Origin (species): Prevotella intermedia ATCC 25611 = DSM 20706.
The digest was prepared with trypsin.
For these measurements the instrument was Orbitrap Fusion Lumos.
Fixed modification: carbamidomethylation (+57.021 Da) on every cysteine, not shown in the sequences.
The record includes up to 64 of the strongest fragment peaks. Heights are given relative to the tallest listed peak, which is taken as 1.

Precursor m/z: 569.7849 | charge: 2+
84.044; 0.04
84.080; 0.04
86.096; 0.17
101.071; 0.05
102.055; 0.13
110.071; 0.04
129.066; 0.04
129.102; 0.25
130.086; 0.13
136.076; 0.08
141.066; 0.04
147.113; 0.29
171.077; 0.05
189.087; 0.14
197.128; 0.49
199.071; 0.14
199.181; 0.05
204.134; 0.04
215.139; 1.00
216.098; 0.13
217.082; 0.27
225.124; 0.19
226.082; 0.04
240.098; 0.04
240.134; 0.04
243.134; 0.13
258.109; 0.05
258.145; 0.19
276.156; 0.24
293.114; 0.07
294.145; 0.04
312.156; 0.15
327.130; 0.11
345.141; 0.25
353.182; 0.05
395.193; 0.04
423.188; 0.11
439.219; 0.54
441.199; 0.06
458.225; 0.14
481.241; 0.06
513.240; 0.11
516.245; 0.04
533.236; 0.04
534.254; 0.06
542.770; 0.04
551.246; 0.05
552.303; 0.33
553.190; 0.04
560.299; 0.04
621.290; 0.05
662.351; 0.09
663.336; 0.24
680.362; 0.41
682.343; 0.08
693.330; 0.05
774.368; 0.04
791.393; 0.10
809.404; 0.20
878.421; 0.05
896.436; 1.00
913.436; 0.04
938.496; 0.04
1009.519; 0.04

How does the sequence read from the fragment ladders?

The neutral mass calculated from the precursor m/z 569.7849 and charge 2+ is 1137.555 Da.

y series (read from the C-terminus; start 19.018, water plus a proton):
y1 147.113: +128.095 = K
y2 276.156: +129.043 = E
y3 439.219: +163.063 = Y
y4 552.303: +113.084 = L/I
y5 680.362: +128.059 = Q
y6 809.404: +129.042 = E
y7 896.436: +87.032 = S
y8 1009.519: +113.083 = L/I
Step from the last y ion to MH+: 129.04 = E

The sequence assigned to this spectrum is ELSEQLYEK, and its computed mass is 1137.555 Da. The steps do not tell L from I, so the letters chosen there are not shown by the ladders.

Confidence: very strong
Matched peaks:
| m/z | ion |
|---|---|
| 84.044 | Imm-E-H2O |
| 84.080 | Imm-K-NH3 |
| 86.096 | Imm-L/I |
| 101.071 | Imm-Q |
| 102.055 | a1 |
| 129.102 | y1-H2O |
| 130.086 | y1-NH3 |
| 136.076 | Imm-Y |
| 147.113 | y1 |
| 189.087 | int(SE-CO) |
| 199.071 | int(SE-H2O) |
| 215.139 | a2 |
| 217.082 | int(SE) |
| 225.124 | b2-H2O |
| 240.098 | int(EQ-H2O) |
| 243.134 | b2 |
| 258.109 | int(EQ) |
| 258.145 | y2-H2O |
| 276.156 | y2 |
| 293.114 | int(YE) |
| 312.156 | b3-H2O |
| 327.130 | int(SEQ-H2O) |
| 345.141 | int(SEQ) |
| 439.219 | y3 |
| 441.199 | b4-H2O |
| 458.225 | int(LSEQ) |
| 534.254 | int(EQLY) |
| 552.303 | y4 |
| 662.351 | y5-H2O |
| 663.336 | y5-NH3 |
| 680.362 | y5 |
| 682.343 | b6-H2O |
| 791.393 | y6-H2O |
| 809.404 | y6 |
| 878.421 | y7-H2O |
| 896.436 | y7 |
| 1009.519 | y8 |